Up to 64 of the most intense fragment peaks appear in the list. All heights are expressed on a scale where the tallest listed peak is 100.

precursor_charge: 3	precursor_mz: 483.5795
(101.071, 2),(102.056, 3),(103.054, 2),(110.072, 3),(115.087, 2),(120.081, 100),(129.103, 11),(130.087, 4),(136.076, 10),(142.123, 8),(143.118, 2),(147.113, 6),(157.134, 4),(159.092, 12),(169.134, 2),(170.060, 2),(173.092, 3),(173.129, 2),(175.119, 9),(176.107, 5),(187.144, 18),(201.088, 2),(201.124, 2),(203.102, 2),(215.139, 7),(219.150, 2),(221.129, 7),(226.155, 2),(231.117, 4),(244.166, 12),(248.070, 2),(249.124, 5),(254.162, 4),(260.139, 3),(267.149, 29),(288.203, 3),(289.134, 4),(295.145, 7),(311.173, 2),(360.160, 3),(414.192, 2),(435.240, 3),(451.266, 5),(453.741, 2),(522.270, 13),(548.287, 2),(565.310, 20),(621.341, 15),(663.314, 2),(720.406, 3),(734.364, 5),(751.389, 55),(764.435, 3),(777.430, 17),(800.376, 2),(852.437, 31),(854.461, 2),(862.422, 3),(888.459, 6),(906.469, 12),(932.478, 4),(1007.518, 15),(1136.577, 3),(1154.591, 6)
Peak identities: y1 +K at 147.113 | y3 +C[Carbamidomethyl]K at 435.240 | y4 +S at 522.270 | y5 +V at 621.341 | y5^2 at 311.173 | y6 +V at 720.406 | y7 +G at 777.430 | y8 +E at 906.469 | y8^2 at 453.741 | y9 +T at 1007.518 | y10 +F at 1154.591 | b2 +FF at 295.145 | y1-H2O at 129.103 | y1-NH3 at 130.087 | y8-H2O at 888.459 | y10-H2O at 1136.577 | a2 at 267.149 | internal-FT-CO at 221.129 | internal-SC[Carbamidomethyl] at 248.070 | internal-FT at 249.124 | internal-C[Carbamidomethyl]K at 289.134 | E immonium at 102.056 | F immonium at 120.081
Best hit: FFFTEGVVSC[Carbamidomethyl]KK, probability 99%
PTMs: carbamidomethylation on C10; Elemental formula: C68H101N15O18S; Monoisotopic mass: 1447.7170 Da; Precursor mass error: -0.2 ppm; Order taken from the database: C10-K11

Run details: Organism: Trypanosoma brucei. Conditions of this sample: material: cells; time: bloodstream form. Digestion protease: trypsin. MS used: Q Exactive. The software merged each recognised isotope cluster into one peak at charge 1.